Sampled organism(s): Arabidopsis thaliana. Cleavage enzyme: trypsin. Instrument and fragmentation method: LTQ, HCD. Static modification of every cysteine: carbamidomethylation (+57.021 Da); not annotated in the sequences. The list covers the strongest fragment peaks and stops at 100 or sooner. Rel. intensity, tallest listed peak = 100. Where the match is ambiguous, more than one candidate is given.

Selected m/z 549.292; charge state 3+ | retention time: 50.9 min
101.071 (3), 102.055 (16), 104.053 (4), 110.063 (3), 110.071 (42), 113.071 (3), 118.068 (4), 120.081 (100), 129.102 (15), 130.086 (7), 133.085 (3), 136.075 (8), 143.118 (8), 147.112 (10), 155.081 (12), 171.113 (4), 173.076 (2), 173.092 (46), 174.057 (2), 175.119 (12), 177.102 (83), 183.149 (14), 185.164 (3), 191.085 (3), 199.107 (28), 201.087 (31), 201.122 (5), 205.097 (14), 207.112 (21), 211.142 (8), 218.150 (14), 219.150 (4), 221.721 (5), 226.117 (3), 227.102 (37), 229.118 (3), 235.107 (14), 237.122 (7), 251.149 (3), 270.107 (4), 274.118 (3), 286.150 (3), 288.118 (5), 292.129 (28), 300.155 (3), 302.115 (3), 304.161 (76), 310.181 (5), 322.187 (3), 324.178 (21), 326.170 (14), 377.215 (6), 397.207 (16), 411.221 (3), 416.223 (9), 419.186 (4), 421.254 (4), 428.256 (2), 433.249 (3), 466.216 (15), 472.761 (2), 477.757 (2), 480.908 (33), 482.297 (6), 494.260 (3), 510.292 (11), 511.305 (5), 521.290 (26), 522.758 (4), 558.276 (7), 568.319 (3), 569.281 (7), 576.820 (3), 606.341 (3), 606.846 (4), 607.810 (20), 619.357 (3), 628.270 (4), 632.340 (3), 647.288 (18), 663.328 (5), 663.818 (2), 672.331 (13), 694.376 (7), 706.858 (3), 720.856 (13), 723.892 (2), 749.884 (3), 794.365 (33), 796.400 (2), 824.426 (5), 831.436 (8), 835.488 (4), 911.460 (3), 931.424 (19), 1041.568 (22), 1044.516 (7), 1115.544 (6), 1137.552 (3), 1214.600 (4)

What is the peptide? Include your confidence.
AESFGIPLHSLFEAK (prob. 0.99)

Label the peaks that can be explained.
147.112 y1 +K, 218.150 y2 +A, 494.260 y4 +FE, 694.376 y6 +SL, 831.436 y7 +H, 416.223 y7++, 472.761 y8++ +L, 1041.568 y9 +P, 521.290 y9++, 606.341 y11++ +GI, 201.087 b2 +AE, 288.118 b3 +S, 129.102 y1-H2O, 130.086 y1-NH3, 201.122 y2-NH3, 270.107 b3-H2O, 173.092 a2, 274.118 int. SFG-H2O, 292.129 int. SFG, 102.055 imm. E, 110.071 imm. H, 120.081 imm. F, 606.846 y11++ M+1
Another precursor seems to contribute: GFPEVALHFVEDER (3+, m/z 548.94): 175.119 y1, 205.097 b2, 304.161 y2, 419.186 y3, 794.365 y6, 931.424 y7, 1115.544 y9